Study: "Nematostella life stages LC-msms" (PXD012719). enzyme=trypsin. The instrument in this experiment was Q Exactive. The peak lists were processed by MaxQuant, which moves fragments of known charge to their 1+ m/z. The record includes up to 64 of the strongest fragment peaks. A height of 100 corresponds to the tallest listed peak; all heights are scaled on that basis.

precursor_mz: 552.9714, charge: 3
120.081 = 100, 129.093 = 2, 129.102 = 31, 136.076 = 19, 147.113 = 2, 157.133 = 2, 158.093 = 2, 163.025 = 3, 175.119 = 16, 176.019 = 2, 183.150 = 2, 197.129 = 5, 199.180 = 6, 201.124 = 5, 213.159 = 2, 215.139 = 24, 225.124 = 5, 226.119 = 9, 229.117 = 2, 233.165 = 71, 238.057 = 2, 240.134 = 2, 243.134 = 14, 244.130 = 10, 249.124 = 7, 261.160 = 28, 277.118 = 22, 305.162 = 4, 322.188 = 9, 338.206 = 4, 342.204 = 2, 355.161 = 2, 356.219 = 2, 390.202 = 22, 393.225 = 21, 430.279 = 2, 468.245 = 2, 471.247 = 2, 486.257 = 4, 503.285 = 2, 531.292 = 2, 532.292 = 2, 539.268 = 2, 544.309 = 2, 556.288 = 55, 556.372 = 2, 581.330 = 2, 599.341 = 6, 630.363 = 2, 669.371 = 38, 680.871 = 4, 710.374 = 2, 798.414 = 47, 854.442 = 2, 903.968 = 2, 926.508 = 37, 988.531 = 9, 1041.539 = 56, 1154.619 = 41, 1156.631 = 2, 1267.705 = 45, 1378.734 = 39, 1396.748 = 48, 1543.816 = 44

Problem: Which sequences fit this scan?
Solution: LFELLDKEIYAFR
ID confidence: 99%

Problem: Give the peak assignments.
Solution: 120.081 = Imm-F; 233.165 = a2; 1041.539 = y8; 556.288 = y4; 1396.748 = y11; 798.414 = y6; 1267.705 = y10; 1543.816 = y12; 1154.619 = y9; 1378.734 = y11-H2O; 669.371 = y5; 926.508 = y7; 261.160 = b2; 215.139 = EL-CO internal; 277.118 = FE internal; 390.202 = b3; 393.225 = y3; 136.076 = Imm-Y; 175.119 = y1; 243.134 = EL internal; 244.130 = DK internal; 322.188 = y2; 988.531 = b8; 249.124 = FE-CO internal; 225.124 = EL-H2O internal; 201.124 = LD-CO internal; 486.257 = b8-NH3 2+; 305.162 = y2-NH3; 338.206 = ELL-H2O internal; 342.204 = LLD internal; 158.093 = y1-NH3; 471.247 = ELLD internal; 356.219 = ELL internal; 229.117 = LD internal; 503.285 = b4

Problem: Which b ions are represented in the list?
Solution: b2, b3, b4 and b8.